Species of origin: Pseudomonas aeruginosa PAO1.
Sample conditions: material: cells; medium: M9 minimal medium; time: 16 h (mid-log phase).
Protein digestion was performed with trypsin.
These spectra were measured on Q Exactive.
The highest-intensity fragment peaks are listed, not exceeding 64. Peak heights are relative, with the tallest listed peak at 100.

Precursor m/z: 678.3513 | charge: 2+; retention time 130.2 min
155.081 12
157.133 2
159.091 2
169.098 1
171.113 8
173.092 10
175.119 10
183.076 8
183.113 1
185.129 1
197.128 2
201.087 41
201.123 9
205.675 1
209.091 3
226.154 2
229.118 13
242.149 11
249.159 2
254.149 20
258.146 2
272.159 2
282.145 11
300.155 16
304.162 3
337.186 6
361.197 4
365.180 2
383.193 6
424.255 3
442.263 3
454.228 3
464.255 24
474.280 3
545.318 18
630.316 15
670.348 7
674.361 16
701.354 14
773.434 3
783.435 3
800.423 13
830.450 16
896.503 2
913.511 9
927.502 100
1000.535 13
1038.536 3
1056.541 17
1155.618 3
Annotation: 175.119 y1 +R; 361.197 y2 +W; 474.280 y3 +I; 545.318 y4 +A; 674.361 y5 +E; 773.434 y6 +V; 830.450 y7 +G; 927.502 y8 +P; 464.255 y8^2; 1056.541 y9 +E; 1155.618 y10 +V; 201.087 b2 +EA; 300.155 b3 +V; 1038.536 y9-H2O; 183.076 b2-H2O; 282.145 b3-H2O; 173.092 a2; 272.159 a3; 155.081 int(PG); 157.133 int(AI-CO); 171.113 int(AV); 185.129 int(AI); 201.123 int(VE-CO); 229.118 int(VE); 254.149 int(PGV); 383.193 int(VEPG); 454.228 int(PGVEA); 159.091 imm. W
Possible identities:
1) EAVEPGVEAIWR | 99%
Monoisotopic mass: 1354.6881 Da
Bond coverage: 10 of 11
From protein: ProQ/FinO domain-containing protein (PA2582, Q9I0Q4)
Organism: Pseudomonas aeruginosa
Measured neutral mass: 1354.688 Da
Residues whose order the peaks leave open: E1-A2